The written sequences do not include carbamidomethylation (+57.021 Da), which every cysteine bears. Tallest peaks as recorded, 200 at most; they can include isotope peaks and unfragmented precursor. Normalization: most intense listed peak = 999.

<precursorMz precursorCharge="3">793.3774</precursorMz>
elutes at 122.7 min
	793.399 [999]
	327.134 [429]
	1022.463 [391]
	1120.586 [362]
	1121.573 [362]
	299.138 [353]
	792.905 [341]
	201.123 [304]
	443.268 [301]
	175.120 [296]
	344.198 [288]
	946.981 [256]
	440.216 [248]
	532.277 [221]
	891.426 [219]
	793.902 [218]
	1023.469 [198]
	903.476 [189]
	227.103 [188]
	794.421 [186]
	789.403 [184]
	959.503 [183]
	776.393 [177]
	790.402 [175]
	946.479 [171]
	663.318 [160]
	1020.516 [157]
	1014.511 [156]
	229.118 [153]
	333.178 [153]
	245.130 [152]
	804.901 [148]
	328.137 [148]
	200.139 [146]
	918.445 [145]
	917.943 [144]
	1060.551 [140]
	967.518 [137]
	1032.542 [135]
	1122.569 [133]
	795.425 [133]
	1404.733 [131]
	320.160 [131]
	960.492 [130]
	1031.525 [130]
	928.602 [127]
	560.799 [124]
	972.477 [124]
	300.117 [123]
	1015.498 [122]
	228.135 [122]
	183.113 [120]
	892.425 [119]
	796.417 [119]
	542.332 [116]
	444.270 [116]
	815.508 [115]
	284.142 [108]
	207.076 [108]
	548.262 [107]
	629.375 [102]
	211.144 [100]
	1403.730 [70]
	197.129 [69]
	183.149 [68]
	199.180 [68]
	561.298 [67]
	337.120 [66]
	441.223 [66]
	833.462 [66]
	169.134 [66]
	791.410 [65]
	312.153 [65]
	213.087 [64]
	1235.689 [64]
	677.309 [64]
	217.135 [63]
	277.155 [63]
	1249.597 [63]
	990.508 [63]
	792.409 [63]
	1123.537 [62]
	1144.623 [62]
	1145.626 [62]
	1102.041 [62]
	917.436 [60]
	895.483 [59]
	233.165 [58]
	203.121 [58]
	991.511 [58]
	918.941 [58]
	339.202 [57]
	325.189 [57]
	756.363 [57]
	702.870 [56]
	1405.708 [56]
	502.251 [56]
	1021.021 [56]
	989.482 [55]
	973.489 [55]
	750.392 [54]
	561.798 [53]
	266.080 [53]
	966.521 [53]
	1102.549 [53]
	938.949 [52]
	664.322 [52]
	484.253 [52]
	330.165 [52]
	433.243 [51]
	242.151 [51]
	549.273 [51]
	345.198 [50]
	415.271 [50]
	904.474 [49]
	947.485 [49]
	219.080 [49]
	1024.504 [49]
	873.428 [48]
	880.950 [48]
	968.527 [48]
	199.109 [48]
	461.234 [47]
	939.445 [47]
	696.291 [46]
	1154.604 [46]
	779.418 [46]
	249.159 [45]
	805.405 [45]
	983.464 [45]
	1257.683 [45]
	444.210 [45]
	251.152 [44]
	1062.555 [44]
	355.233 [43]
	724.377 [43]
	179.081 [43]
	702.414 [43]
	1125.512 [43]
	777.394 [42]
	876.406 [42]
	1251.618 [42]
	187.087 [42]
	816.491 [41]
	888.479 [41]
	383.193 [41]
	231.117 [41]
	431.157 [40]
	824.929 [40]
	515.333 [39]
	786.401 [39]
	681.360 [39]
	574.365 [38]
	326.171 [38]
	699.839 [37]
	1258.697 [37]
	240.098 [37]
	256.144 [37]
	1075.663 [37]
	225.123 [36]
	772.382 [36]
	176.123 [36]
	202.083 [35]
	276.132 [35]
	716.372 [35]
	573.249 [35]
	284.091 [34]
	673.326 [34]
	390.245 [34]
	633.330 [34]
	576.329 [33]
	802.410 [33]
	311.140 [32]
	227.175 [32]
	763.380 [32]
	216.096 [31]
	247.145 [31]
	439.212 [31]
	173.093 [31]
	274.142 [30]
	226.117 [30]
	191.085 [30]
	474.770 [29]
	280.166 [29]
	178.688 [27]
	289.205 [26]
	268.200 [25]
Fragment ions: y(3) +GEK 333.178, y(4) +Q 461.234, y(5) +A 532.277, y(6) +M 663.318, y(7) +L 776.393, y(8) +D 891.426, y(9) +M 1022.463, y(11) +QV 1249.597, y(17)^2+ 938.949, y(18)^2+ +T 989.482, b(2) +DL 229.118, b(3) +T 330.165, b(5) +AT 502.251, y(4)-17 444.210, y(8)-18 873.428, y(21)-17^2+ 1123.537, b(3)-18 312.153, b(4)-18 383.193, b(10)-17 983.464, a(2) 201.123, y(6) M+1 664.322, y(7) M+1 777.394, y(8) M+1 892.425, y(17)^2+ M+1 939.445, y(9) M+1 1023.469
Shortlist:
1. DLTATPINSSEQVMDLMAQGEK: 0.99
Modified residues: none
Formula: C98H164N26O38S2
Monoisotopic mass: 2377.1141 Da
Mass error: -1.6 ppm
Intensity explained: 16%
Cleavages seen: 12 of 21
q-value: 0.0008
Protein match: Centromere-associated protein E (NEMVEDRAFT_v1g194682, A7SY31)
Organism: Nematostella vectensis
Probably co-isolated: YYLIQLLEDNTAK/2 at m/z 792.42, with b(2) 327.134, y(4) 433.243, b(3) 440.216, y(6) 677.309, b(5) 681.360, y(7) 790.402, y(8) 903.476, y(10) 1144.623

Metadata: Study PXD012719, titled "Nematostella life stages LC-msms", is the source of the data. Sample source (organism): Nematostella vectensis. Peptides were generated by digestion with trypsin. The instrument was Q Exactive, and the fragmentation method was HCD.